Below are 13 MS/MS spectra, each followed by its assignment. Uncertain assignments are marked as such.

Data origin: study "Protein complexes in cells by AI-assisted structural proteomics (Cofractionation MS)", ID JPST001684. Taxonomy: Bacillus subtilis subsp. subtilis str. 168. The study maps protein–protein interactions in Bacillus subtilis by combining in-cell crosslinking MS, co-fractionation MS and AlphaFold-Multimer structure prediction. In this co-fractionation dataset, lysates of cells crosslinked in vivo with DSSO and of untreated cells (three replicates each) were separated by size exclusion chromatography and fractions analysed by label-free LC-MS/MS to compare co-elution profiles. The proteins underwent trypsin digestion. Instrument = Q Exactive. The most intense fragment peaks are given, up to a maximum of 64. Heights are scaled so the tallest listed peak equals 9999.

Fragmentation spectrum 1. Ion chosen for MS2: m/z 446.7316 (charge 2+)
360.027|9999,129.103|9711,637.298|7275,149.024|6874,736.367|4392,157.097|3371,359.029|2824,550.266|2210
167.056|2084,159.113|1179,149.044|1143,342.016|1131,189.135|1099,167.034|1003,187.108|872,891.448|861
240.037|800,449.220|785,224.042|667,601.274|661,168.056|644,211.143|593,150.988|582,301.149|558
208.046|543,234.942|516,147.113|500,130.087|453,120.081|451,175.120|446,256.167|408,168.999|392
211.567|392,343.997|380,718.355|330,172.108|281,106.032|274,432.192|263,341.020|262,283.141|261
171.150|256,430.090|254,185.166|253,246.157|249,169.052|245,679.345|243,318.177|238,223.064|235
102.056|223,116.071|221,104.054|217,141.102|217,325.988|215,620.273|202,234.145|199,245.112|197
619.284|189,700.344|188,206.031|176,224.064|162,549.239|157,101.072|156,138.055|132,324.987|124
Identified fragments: y1 at 189.135, y2 at 318.177, y3 at 449.220, y4 at 550.266, y5 at 637.298, y6 at 736.367, b2 at 157.097, b3 at 256.167, y1-NH3 at 172.108, y2-NH3 at 301.149, y3-NH3 at 432.192, y5-H2O at 619.284, y5-NH3 at 620.273, y6-H2O at 718.355, a2 at 129.103, internal VS-CO at 159.113, internal VS at 187.108, E immonium at 102.056, M immonium at 104.054
Peptide candidates:
1) GVVSTMER(me) (prob. 80%)
2) GVVSTME(me)R (prob. 10%)
Source protein: Threonine--tRNA ligase 1 (thrS, P18255); Organism: Bacillus subtilis

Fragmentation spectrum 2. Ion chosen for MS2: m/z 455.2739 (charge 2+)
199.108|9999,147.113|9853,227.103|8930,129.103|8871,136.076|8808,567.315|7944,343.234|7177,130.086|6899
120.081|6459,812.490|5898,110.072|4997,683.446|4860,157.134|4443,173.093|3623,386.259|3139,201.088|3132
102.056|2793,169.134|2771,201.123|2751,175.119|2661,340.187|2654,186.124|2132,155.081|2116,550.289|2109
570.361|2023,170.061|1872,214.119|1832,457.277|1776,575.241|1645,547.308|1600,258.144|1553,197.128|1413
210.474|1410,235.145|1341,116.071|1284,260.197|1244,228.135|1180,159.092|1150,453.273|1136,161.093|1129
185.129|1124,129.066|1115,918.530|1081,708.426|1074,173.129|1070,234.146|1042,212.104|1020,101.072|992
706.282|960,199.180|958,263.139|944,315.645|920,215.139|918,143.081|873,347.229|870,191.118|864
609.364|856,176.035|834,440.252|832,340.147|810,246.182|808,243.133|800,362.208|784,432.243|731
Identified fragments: y1 at 147.113, y2 at 246.182, y3 at 343.234, y4 at 457.277, y5 at 570.361, y6 at 683.446, y7 at 812.490, b2 at 227.103, b3 at 340.187, b4 at 453.273, b5 at 567.315, y1-H2O at 129.103, y1-NH3 at 130.086, y4-NH3 at 440.252, b5-NH3 at 550.289, a2 at 199.108, internal PV-CO at 169.134, internal PV at 197.128, internal NP at 212.104, internal EL-CO at 215.139, internal LN at 228.135, internal EL at 243.133, E immonium at 102.056
Peptide candidates:
1) PELLNPVK (prob. 99%)
Calculated mass: 908.5331 Da; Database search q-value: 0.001; Source protein: Phosphoenolpyruvate-protein phosphotransferase (ptsI, P08838); Organism: Bacillus subtilis

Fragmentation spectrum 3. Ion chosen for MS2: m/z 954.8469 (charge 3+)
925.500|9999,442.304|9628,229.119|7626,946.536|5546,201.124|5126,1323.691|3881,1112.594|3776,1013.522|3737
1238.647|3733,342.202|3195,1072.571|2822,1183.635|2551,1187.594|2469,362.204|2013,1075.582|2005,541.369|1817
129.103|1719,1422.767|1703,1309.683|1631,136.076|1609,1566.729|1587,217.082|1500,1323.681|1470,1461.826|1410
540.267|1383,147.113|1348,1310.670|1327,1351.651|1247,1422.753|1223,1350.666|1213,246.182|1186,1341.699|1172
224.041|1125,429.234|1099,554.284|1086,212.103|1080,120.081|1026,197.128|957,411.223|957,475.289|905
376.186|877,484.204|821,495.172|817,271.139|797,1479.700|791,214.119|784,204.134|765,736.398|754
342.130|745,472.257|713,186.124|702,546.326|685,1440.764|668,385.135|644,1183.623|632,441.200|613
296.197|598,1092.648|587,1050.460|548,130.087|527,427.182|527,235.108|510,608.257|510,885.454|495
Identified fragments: y1 at 147.113, y2 at 204.134, y4 at 362.204, y5 at 475.289, y6 at 546.326, y7 at 736.398, y9 at 946.536, y10 at 1075.582, y11 at 1238.647, y12 at 1309.683, y13 at 1422.767, y18^2 at 925.500, b2 at 186.124, b10 at 1013.522, b11 at 1112.594, b12 at 1183.635, b14 at 1341.699, b15 at 1440.764, y1-H2O at 129.103, y1-NH3 at 130.087, b14-H2O at 1323.691, b15-H2O at 1422.753, internal LS at 201.124, internal SE at 217.082, internal AY at 235.108, internal PIW(kyn)A at 472.257, Y immonium at 136.076
Peptide candidates:
1) KGLAGLSEEQVAASVIAYEPIW(kyn)AIGTGK (prob. 90%)
Calculated mass: 2861.5175 Da; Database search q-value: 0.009; Source protein: Triosephosphate isomerase (tpiA, P27876); Organism: Bacillus subtilis

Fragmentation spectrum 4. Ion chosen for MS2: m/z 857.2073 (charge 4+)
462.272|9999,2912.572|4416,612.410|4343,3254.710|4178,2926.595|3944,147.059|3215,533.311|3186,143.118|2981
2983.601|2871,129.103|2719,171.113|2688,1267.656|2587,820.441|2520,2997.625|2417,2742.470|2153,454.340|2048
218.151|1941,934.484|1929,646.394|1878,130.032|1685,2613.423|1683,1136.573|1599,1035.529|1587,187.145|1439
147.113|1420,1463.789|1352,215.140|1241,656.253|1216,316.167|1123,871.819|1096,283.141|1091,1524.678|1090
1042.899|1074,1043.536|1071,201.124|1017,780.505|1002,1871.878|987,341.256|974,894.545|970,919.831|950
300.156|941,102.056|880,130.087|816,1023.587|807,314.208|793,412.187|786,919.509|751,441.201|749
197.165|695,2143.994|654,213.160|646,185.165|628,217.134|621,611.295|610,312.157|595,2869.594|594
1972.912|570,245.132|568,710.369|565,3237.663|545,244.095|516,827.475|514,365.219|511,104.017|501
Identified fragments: no ion series assigned
Peptide candidates: unassigned

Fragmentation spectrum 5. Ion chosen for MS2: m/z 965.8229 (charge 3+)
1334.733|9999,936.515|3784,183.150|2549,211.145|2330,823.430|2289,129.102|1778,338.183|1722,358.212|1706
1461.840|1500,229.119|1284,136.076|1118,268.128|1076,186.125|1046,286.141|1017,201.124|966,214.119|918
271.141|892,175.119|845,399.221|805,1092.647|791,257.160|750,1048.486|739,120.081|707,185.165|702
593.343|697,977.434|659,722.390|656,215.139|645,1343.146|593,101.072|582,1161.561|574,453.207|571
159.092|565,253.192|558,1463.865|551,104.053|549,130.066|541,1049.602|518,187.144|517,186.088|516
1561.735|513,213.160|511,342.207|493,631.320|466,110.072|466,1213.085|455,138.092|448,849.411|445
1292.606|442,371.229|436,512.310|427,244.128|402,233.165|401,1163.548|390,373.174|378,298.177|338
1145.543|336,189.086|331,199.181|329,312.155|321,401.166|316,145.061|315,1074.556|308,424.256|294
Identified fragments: y1 at 175.119, y5 at 593.343, y6 at 722.390, y7 at 823.430, y8 at 936.515, y9 at 1049.602, y12 at 1334.733, b6 at 631.320, b10 at 1048.486, b11 at 1161.561, b15 at 1561.735, internal N(deam)GI at 286.141, internal IPS at 298.177, internal IPST at 399.221, internal IDN(deam)G at 401.166, internal PSTII at 512.310, Q immonium at 101.072, M immonium at 104.053, F immonium at 120.081, W immonium at 159.092
Peptide candidates:
1) GTGKWTSMQAIDN(deam)GIPSTIITESLFAR (prob. 90%)
Calculated mass: 2894.4484 Da; Source protein: 6-phosphogluconate dehydrogenase, NAD(+)-dependent, decarboxylating (gntZ, P12013); Organism: Bacillus subtilis

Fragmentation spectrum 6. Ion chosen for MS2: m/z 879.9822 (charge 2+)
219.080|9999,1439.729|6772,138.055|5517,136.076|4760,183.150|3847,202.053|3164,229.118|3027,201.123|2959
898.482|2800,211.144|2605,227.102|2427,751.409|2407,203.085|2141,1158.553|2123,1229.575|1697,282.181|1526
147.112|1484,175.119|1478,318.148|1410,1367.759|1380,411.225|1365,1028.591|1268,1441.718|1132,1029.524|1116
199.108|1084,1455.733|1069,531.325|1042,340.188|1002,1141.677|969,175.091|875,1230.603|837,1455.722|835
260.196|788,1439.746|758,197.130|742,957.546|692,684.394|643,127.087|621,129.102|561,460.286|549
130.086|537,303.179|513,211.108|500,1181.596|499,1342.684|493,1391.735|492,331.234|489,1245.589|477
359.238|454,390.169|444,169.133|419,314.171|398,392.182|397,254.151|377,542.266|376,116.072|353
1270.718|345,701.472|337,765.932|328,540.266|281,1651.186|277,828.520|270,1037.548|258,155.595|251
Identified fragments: y1 at 147.112, y2 at 260.196, y3 at 331.234, y7 at 828.520, y8 at 957.546, y9 at 1028.591, y10 at 1141.677, y11 at 1270.718, y12 at 1367.759, y12^2 at 684.394, y13^2 at 765.932, b2 at 229.118, b3 at 392.182, y1-H2O at 129.102, y1-NH3 at 130.086, b2-H2O at 211.108, a2 at 201.123, internal ELA at 314.171, internal PEL at 340.188, internal PELA at 411.225, internal PELAE at 540.266, Y immonium at 136.076
Peptide candidates:
1) EVYPELAEQLE(me)LAIK (prob. 80%)
2) EVYPELAE(me)QLELAIK (prob. 5%)
Source protein: Transketolase (tkt, P45694); Organism: Bacillus subtilis

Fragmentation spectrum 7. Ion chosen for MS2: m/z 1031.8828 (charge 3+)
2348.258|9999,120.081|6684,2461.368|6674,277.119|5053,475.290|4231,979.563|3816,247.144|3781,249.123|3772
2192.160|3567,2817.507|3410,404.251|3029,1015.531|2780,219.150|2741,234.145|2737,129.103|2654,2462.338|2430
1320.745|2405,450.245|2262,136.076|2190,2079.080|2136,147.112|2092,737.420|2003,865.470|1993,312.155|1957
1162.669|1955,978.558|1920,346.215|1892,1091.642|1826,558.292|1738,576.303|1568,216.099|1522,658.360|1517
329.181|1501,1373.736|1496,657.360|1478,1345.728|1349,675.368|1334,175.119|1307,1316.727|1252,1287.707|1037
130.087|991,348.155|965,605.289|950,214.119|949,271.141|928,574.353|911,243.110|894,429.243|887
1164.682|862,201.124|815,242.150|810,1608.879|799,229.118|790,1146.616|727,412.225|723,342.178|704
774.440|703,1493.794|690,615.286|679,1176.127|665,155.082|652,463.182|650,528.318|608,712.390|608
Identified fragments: y1 at 175.119, y3 at 450.245, y11^2 at 658.360, y17 at 2079.080, y18 at 2192.160, y20 at 2348.258, y21 at 2461.368, y22^2 at 1287.707, y24^2 at 1373.736, y25 at 2817.507, b2 at 277.119, b3 at 348.155, b4 at 463.182, b10 at 1015.531, a2 at 249.123, internal LD-CO at 201.124, internal TN at 216.099, internal LD at 229.118, internal LTN at 329.181, F immonium at 120.081, Y immonium at 136.076
Peptide candidates:
1) FEAN(deam)GIIGVLLDYSREPVLTNIIDQFR (prob. 90%)
Calculated mass: 3092.6183 Da; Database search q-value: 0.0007; Source protein: Uncharacterized protein YddK (yddK, P96648); Organism: Bacillus subtilis

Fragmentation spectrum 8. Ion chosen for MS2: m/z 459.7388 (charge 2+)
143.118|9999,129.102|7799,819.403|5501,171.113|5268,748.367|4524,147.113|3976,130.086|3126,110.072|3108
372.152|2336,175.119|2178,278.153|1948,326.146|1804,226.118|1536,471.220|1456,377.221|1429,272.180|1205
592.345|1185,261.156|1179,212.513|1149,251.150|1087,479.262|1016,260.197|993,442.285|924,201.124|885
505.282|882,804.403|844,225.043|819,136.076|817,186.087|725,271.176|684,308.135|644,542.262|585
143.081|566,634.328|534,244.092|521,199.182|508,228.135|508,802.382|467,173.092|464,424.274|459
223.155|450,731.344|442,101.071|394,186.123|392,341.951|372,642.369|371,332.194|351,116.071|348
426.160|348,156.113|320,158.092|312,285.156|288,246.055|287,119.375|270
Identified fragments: y1 at 147.113, y2 at 278.153, y3 at 377.221, y4 at 505.282, y5 at 634.328, y6 at 748.367, y7 at 819.403, b2 at 171.113, b3 at 285.156, b5 at 542.262, y1-H2O at 129.102, y1-NH3 at 130.086, y6-NH3 at 731.344, y7-NH3 at 802.382, a2 at 143.118, internal AN-CO at 158.092, internal AN at 186.087, internal QV at 228.135, internal NQ(deam) at 244.092, internal NQ(deam)Q at 372.152, internal NQ(deam)QV at 471.220, Q immonium at 101.071
Peptide candidates:
1) VANQ(deam)QVMK (prob. 95%)
Calculated mass: 917.4641 Da; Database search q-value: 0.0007; Source protein: Large ribosomal subunit protein bL20 (rplT, P55873); Organism: Bacillus subtilis

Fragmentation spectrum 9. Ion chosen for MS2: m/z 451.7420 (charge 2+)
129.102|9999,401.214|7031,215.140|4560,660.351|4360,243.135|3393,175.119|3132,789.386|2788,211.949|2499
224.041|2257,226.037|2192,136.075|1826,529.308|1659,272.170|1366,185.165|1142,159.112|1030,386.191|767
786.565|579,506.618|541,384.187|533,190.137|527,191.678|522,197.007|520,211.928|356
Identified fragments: y1 at 175.119, y3 at 401.214, y4 at 529.308, y5 at 660.351, y6 at 789.386, b2 at 243.135, y3-NH3 at 384.187, y6-H2O^2 at 386.191, a2 at 215.140
Peptide candidates:
1) IEMKPER (prob. 99%)
Calculated mass: 901.4691 Da; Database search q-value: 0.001; Source protein: Aspartokinase 1 (dapG, Q04795); Organism: Bacillus subtilis

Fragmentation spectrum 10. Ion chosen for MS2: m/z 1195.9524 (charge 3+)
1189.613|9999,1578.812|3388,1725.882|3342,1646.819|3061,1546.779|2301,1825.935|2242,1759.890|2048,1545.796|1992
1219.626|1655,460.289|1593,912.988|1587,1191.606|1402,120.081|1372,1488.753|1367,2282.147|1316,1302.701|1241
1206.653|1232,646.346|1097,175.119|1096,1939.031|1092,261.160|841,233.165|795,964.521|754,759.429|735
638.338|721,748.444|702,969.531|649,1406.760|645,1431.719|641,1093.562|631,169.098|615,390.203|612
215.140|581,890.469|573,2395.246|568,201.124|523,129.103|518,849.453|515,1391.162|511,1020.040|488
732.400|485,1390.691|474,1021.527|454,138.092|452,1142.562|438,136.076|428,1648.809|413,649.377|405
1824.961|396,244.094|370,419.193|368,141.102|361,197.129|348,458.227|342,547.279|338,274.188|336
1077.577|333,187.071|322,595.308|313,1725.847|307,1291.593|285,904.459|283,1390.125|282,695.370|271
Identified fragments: y1 at 175.119, y2 at 274.188, y4 at 460.289, y6 at 646.346, y7 at 759.429, y8 at 890.469, y9 at 1021.527, y11 at 1189.613, y11^2 at 595.308, y12 at 1302.701, y13 at 1431.719, y14 at 1488.753, y15 at 1545.796, y16 at 1646.819, y17 at 1759.890, b5 at 649.377, b6 at 748.444, b8 at 964.521, b9 at 1093.562, b9^2 at 547.279, b10 at 1206.653, b12 at 1406.760, b13^2 at 732.400, b14 at 1578.812, b15 at 1725.882, b16 at 1824.961, b16^2 at 912.988, b17^2 at 969.531, b18^2 at 1020.040, b21 at 2282.147, b22 at 2395.246, y31-H2O^2 at 1648.809, b11-H2O^2 at 638.338, b12-NH3^2 at 695.370, b16-NH3^2 at 904.459, internal PA-CO at 141.102, internal PA at 169.098, internal GE at 187.071, internal LT-H2O at 197.129, internal VT at 201.124, internal LT at 215.140, internal GGE at 244.094, internal GDFV at 419.193, F immonium at 120.081
Peptide candidates:
1) IREHLVTDEISIGDFVLTGGELPAMMIADSVVR via the M+2 peak (prob. 99%)
Calculated mass: 3582.8426 Da; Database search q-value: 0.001; Source protein: tRNA (guanine-N(1)-)-methyltransferase (trmD, O31741); Organism: Bacillus subtilis

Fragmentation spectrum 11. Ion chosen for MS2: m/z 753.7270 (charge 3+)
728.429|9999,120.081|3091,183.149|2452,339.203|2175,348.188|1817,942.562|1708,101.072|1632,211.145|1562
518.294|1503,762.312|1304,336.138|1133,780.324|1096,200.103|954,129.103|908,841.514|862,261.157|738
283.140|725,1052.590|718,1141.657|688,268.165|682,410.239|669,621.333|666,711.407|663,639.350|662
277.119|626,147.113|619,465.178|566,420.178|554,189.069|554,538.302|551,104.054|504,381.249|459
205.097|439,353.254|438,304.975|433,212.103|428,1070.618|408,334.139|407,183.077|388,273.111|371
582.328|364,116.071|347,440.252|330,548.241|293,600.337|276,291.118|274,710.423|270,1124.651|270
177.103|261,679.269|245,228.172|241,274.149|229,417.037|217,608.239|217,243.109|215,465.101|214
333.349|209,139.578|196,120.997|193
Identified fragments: y1 at 147.113, y2 at 261.157, y3 at 348.188, y5 at 518.294, y7 at 728.429, y8 at 841.514, y9 at 942.562, y10 at 1070.618, y11 at 1141.657, b2 at 189.069, b3 at 336.138, b4 at 465.178, b5 at 608.239, b6 at 679.269, b7 at 780.324, y1-H2O at 129.103, y7-H2O at 710.423, y7-NH3 at 711.407, b7-H2O at 762.312, internal GF-CO at 177.103, internal PI-CO at 183.149, internal QA at 200.103, internal GF at 205.097, internal PI at 211.145, internal PLG at 268.165, internal FE at 277.119, internal GFE at 334.139, internal PIQ at 339.203, internal IPLG at 381.249, internal PIQA at 410.239, internal FEE(me) at 420.178, internal TPIQ at 440.252, internal PIQAQ at 538.302, internal PLGLSN at 582.328, internal PIQAQT at 639.350, Q immonium at 101.072, M immonium at 104.054, F immonium at 120.081
Peptide candidates:
1) MGFEE(me)ATPIQAQTIPLGLSNK (prob. 80%)
2) MGFE(me)EATPIQAQTIPLGLSNK (prob. 5%)
Source protein: DEAD-box ATP-dependent RNA helicase CshA (cshA, P96614); Organism: Bacillus subtilis

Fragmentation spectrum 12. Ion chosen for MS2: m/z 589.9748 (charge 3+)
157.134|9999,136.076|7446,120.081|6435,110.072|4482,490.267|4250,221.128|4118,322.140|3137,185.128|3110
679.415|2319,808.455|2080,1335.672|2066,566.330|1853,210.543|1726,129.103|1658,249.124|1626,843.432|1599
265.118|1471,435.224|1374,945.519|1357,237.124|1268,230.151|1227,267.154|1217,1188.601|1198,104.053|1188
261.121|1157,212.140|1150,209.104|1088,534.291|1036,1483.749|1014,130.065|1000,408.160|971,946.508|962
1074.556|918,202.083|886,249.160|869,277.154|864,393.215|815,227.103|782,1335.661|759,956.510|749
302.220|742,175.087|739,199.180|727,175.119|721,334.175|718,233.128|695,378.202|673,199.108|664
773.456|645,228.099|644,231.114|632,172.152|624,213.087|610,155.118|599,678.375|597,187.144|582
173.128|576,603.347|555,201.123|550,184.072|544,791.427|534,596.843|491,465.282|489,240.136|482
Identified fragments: y2 at 302.220, y3 at 465.282, y4 at 566.330, y5 at 679.415, y6 at 808.455, y7 at 945.519, y8 at 1074.556, y9 at 1188.601, y10 at 1335.672, b2 at 185.128, y6-NH3 at 791.427, a2 at 157.134, internal TF-CO at 221.128, internal TF-H2O at 231.114, internal TY-CO at 237.124, internal TF at 249.124, internal YL-CO at 249.160, internal TY at 265.118, internal YL at 277.154, internal LTY at 378.202, H immonium at 110.072, F immonium at 120.081, Y immonium at 136.076
Peptide candidates:
1) ALTFFNEHELTYLR(me) (prob. 65%)

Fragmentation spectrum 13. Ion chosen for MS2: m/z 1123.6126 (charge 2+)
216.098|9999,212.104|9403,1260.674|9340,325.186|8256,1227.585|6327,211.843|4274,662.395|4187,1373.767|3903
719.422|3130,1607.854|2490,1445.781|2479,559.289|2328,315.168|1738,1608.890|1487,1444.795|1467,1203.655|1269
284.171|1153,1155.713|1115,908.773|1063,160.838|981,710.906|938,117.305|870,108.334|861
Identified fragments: no ion series assigned
Peptide candidates: unknown